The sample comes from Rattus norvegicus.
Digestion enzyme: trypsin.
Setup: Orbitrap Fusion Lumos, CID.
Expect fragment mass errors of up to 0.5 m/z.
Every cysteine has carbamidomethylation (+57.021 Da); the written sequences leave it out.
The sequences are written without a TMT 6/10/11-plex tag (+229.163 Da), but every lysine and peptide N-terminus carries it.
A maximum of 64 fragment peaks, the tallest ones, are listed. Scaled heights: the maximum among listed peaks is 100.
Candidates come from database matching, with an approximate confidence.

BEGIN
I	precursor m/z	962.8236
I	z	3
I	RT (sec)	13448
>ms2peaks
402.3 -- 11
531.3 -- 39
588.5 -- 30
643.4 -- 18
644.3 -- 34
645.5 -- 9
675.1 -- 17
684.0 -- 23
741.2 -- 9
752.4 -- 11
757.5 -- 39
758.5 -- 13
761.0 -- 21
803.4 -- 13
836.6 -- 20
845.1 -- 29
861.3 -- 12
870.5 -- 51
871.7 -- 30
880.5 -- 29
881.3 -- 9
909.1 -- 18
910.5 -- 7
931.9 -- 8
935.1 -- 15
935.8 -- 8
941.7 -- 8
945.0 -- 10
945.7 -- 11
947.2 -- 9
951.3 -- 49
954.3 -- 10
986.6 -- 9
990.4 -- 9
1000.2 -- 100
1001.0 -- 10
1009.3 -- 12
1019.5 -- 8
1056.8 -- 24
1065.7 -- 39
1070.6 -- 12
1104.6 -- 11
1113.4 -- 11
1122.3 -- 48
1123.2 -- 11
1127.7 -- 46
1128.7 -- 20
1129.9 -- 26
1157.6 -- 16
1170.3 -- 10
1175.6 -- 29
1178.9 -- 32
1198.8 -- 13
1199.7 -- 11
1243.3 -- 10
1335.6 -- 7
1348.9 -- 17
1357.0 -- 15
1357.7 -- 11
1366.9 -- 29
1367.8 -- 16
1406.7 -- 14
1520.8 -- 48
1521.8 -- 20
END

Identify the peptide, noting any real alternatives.
CVGSEVENACANPAAGTVILLENLR [very high]

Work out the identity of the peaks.
y3: 402.3
y4: 531.3
y5: 644.3
y5 isotope: 645.5
y13-H2O^2: 675.1
y13^2: 684.0
y14^2: 741.2
y6: 757.5
y6 isotope: 758.5
b12^2: 761.0
b14^2: 845.1
b6: 861.3
y7: 870.5
y7 isotope: 871.7
b15^2: 880.5
b16^2: 909.1
b7: 990.4
b18-H2O^2: 1000.2
b18^2: 1009.3
b19^2: 1065.7
y9: 1070.6
b8: 1104.6
b20^2: 1122.3
y10: 1127.7
y10 isotope: 1128.7
b9-H2O: 1157.6
b9: 1175.6
b21^2: 1178.9
y11: 1198.8
b22^2: 1243.3
b10: 1335.6
b24^2: 1357.0
y13: 1366.9
y13 isotope: 1367.8
b11: 1406.7
b12: 1520.8
b12 isotope: 1521.8

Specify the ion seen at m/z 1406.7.
The peak at m/z 1406.7 is b11: the first 11 residues (CVGSEVENACA), charge 1+.

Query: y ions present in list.
y3, y4, y5, y6, y7, y9, y10, y11, y13 and y14.